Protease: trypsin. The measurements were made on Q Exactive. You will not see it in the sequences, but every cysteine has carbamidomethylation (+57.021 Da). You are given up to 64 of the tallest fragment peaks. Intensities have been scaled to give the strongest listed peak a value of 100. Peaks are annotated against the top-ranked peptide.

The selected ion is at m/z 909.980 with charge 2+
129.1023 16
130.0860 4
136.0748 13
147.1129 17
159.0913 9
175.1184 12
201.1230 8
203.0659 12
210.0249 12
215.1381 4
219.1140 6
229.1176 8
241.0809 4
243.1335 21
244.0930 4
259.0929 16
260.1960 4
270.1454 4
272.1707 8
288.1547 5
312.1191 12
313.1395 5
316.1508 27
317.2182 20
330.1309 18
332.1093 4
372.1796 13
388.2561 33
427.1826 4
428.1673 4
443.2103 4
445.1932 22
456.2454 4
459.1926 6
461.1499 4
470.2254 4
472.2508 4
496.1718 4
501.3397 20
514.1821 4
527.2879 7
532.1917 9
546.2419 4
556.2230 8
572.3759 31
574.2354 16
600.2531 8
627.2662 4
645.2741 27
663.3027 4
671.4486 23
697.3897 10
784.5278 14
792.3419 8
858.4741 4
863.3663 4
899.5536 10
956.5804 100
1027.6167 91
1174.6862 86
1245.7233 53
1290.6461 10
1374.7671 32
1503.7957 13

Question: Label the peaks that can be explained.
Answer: 147.1129: y_1+ +K; 260.1960: y_2+ +L; 317.2182: y_3+ +G; 388.2561: y_4+ +A; 501.3397: y_5+ +L; 572.3759: y_6+ +A; 671.4486: y_7+ +V; 784.5278: y_8+ +I; 899.5536: y_9+ +D; 956.5804: y_10+ +G; 1027.6167: y_11+ +A; 1174.6862: y_12+ +F; 1245.7233: y_13+ +A; 1374.7671: y_14+ +E; 1503.7957: y_15+ +E; 203.0659: b_2+ +SD; 316.1508: b_3+ +I; 445.1932: b_4+ +E; 574.2354: b_5+ +E; 645.2741: b_6+ +A; 792.3419: b_7+ +F; 129.1023: y_1-H2O+; 130.0860: y_1-NH3+; 427.1826: b_4-H2O+; 556.2230: b_5-H2O+; 627.2662: b_6-H2O+; 288.1547: a_3+; 546.2419: a_5+; 201.1230: int(DI-CO); 215.1381: int(IE-CO); 219.1140: int(AF); 229.1176: int(DI); 241.0809: int(EE-H2O); 243.1335: int(IE); 244.0930: int(AGD); 259.0929: int(EE); 312.1191: int(EEA-H2O); 330.1309: int(EEA); 372.1796: int(IEE); 443.2103: int(IEEA)

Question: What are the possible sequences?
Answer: SDIEEAFAGDIVALAGLK - 99%

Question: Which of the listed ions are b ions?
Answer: b2, b3, b4, b5, b6 and b7.

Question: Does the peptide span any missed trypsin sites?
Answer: None present.

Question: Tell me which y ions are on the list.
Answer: y1, y2, y3, y4, y5, y6, y7, y8, y9, y10, y11, y12, y13, y14 and y15.